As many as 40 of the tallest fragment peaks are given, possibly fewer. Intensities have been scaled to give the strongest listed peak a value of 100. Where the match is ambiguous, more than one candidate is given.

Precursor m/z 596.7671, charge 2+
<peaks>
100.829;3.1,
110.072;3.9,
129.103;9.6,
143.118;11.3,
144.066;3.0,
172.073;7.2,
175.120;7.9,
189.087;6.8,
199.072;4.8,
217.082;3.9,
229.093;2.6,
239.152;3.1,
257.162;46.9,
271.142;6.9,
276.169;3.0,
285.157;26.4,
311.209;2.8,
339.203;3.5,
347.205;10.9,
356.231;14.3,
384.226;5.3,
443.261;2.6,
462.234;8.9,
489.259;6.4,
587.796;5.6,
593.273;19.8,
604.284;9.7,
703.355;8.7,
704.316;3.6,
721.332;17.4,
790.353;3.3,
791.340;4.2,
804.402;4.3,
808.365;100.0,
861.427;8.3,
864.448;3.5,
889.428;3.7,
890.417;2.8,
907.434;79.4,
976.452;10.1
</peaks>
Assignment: DTDGTVDWQR, 0.90
PTMs: none; Calculated mass: 1191.5156 Da; Precursor mass error: +3.4 ppm; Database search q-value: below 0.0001; Precursor neutral mass: 1191.520 Da
Marked peaks: y1 at 175.120, a2 at 189.087, b2-H2O at 199.072, b2 at 217.082, y3 at 489.259, y4 at 604.284, y5 at 703.355, y6 at 804.402, y7 at 861.427, y8 at 976.452
Probable co-eluting peptide: GGGIVSQMDATR, charge 2, m/z 596.30; its peaks: b3 at 172.073, y2 at 276.169, b4 at 285.157, y3 at 347.205, b5 at 384.226, y4 at 462.234, y5 at 593.273, y6 at 721.332, y7 at 808.365, y8 at 907.434

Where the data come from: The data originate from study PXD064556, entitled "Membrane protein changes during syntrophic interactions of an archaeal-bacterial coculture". Organisms in this study: Nitratidesulfovibrio vulgaris str. Hildenborough and Methanococcus maripaludis S2. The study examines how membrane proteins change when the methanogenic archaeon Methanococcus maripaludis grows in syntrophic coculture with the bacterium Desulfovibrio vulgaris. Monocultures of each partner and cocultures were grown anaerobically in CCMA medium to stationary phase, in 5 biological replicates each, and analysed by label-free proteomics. Recorded for this sample: material: whole cells; medium: CCMA medium, anaerobic, 37 °C; time: stationary phase. Enzymatic digestion was performed using trypsin. Fragmentation was carried out by HCD, with Orbitrap Exploris 480 as the instrument.